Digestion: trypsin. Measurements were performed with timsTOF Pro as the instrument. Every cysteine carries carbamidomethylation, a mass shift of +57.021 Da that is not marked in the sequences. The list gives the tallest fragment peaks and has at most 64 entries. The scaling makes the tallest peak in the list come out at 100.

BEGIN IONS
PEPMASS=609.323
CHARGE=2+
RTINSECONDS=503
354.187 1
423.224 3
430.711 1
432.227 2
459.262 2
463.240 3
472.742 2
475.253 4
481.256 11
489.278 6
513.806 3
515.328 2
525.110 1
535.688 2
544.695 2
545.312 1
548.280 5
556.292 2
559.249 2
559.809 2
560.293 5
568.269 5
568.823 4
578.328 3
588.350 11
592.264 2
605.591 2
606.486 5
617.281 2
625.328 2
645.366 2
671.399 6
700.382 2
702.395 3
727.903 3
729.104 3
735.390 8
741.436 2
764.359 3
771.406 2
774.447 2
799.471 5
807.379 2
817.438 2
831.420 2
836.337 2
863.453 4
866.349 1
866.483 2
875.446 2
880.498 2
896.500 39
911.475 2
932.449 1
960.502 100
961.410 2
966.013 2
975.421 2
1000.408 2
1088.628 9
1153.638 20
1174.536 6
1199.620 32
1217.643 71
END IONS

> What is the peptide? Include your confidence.
EKPQM(ox)VTVNR
Reliability: near certain, 99%

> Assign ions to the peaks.
  423.224 y7-H2O++
  432.227 y7++
  489.278 y4+
  588.350 y5+
  735.390 y6+
  863.453 y7+
  896.500 y8-CH4SO+
  911.475 b8-H2O+
  960.502 y8+
  1217.643 precursor+

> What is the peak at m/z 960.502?
The m/z 960.502 peak is y8+, meaning the last 8 residues (PQMVTVNR), charge 1+.

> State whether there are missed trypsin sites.
Missed cleavages: none.

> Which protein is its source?
Cell division cycle and apoptosis regulator protein 1 (Ccar1, Q8CH18), residues 910 to 919.

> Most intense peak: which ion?
m/z 960.502 is identified as y8+, representing the last 8 residues (PQMVTVNR), charge 1+.